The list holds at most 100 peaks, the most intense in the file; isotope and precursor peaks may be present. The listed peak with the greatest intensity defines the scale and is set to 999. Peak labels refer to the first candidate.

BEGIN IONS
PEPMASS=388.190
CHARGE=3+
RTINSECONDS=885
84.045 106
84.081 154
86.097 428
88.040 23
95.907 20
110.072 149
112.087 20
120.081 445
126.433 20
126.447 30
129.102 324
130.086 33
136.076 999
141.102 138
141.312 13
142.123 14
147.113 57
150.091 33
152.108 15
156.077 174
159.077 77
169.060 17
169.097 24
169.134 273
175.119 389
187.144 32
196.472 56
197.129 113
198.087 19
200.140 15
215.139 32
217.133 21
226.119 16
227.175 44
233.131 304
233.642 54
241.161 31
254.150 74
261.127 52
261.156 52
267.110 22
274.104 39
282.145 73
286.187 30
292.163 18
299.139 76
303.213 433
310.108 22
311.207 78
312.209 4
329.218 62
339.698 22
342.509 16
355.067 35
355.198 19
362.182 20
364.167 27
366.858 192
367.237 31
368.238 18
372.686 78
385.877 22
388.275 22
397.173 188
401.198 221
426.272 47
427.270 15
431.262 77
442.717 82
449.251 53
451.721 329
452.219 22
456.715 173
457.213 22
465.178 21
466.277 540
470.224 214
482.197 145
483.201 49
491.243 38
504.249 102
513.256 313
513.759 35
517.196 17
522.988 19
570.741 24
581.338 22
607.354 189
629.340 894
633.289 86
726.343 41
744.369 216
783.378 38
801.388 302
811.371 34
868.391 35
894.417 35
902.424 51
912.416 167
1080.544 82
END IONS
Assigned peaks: 175.119 y1 +R, 303.213 y2 +K, 152.108 y2(2+), 466.277 y3 +Y, 233.642 y3(2+), 629.340 y4 +Y, 744.369 y5 +D, 372.686 y5(2+), 801.388 y6 +G, 401.198 y6(2+), 451.721 y7(2+) +T, 261.127 b2 +M(ox)L, 286.187 y2-NH3, 449.251 y3-NH3, 783.378 y6-H2O, 442.717 y7-H2O(2+), 197.129 b2-CH4SO, 355.198 b4-CH4SO, 470.224 b5-CH4SO, 633.289 b6-CH4SO, 233.131 a2, 366.858 prec-CH4SO(3+), 159.077 internal TG, 187.144 internal LT-CO, 215.139 internal LT, 274.104 internal TGD, 292.163 internal YK, 84.081 imm. K-NH3, 86.097 imm. L/I, 88.040 imm. D, 112.087 imm. R-NH3, 136.076 imm. Y, 452.219 y7(2+) iso1
Hits:
1. M(ox)LTGDYYKR (near certain)
Mods: oxidation on M1 | Formula: C51H79N13O16S | Theoretical neutral mass: 1161.5488 Da | Explained intensity: 58% | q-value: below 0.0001 | Taxon: Sordaria macrospora | Observed mass: 1161.548 Da | Order not shown by the fragments: M1-L2

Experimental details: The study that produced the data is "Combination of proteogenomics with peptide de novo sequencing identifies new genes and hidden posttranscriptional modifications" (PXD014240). Source organism: Sordaria macrospora. Sample details: strain: R19027 (wild type); genotype: wild type; genome: PRJNA391581; material: mycelium; time: 7 days; medium: BMM liquid medium; method: trypsin digestion, pH 8. Enzyme used for proteolysis: trypsin.